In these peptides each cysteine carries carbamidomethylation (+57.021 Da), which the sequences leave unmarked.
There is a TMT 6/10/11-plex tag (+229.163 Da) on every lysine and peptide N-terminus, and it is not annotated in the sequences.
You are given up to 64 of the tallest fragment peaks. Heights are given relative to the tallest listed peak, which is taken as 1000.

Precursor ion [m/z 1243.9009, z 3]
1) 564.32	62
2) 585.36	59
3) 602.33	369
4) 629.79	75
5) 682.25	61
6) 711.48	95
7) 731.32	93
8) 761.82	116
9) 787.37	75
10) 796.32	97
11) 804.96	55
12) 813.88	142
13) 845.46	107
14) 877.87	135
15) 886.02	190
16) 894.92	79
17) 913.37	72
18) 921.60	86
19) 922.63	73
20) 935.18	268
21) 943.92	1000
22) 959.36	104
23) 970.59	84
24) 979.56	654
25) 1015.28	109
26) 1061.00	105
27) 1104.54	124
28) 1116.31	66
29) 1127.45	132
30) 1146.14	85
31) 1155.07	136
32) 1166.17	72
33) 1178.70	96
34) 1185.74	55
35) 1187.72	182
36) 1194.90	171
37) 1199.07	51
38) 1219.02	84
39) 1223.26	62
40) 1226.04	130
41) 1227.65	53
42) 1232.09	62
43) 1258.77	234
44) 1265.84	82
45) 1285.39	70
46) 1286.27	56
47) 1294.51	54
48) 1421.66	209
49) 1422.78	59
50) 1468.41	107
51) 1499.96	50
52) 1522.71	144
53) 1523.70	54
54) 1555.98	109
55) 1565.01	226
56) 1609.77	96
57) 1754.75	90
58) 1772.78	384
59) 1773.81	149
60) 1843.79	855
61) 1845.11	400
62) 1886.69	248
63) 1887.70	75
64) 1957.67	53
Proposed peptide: SSYDLGYTAAYTSYAPYGTSSS[Phospho]PANNEPEK (prob. 85%); or SSYDLGYTAAYTSYAPYGTS[Phospho]SSPANNEPEK (prob. 5%)
Mods: phosphorylation on S22 | Molecular formula: C156[13C]8H240N35[15N]2O60P | Mass error: -0.1 ppm | Explained intensity: 76% | Backbone bonds with an ion: 16 of 29 | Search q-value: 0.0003 | From protein: Homeobox protein DLX-2 (DLX2, Q07687) | Residues: 106-135 | Neutral mass: 3728.681 Da | Residues whose order the peaks leave open: S1-D4, L5-Y7, P16-Y17, G18-S21, P23-A24, P28-K30
Peaks accounted for, taking the likeliest candidate: 602.33 is y3+; 731.32 is y4+; 845.46 is y5+; 959.36 is y6+; 1127.45 is y8+; 564.32 is y8++; 1294.51 is y9+; 813.88 is y13++; 1886.69 is y15+; 943.92 is y15++; 1957.67 is y16+; 979.56 is y16++; 1061.00 is y17++; 1104.54 is y18++; 1155.07 is y19++; 682.25 is b4+; 1015.28 is b7+; 1116.31 is b8+; 629.79 is b10++; 1421.66 is b11+; 711.48 is b11++; 1522.71 is b12+; 761.82 is b12++; 1609.77 is b13+; 1772.78 is b14+; 1843.79 is b15+; 1219.02 is b21++; 1499.96 is b26++; 1565.01 is b27++; 585.36 is y3-NH3+; 894.92 is y15-H3PO4++; 1146.14 is y19-H2O++; 1227.65 is y20-H2O++; 1223.26 is y21-H3PO4++; 1754.75 is b14-H2O+; 913.37 is b15-H2O++; 1166.17 is b20-H2O++; 1187.72 is b9+ or y20-H3PO4++; 1258.77 is b10+ or y22-H3PO4++; 1468.41 is y25++ or y11+; 1422.78 is b11+ isotope; 1523.70 is b12+ isotope; 1773.81 is b14+ isotope; 1887.70 is y15+ isotope

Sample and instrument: Sample from Homo sapiens. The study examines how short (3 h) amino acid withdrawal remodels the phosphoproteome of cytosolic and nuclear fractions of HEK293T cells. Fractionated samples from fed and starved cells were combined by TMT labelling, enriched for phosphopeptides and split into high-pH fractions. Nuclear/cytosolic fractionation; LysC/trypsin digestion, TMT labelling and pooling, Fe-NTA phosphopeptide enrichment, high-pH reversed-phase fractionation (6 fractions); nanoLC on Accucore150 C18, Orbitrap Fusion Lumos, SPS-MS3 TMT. Sample details: strain: HEK293T; material: cells; extract: phosphopeptide enrichment (Fe-NTA); fraction: 5. Proteins were digested with trypsin. Data were collected with CID fragmentation on Orbitrap Fusion Lumos. Fragment masses are of low resolution, good to about 0.5 m/z.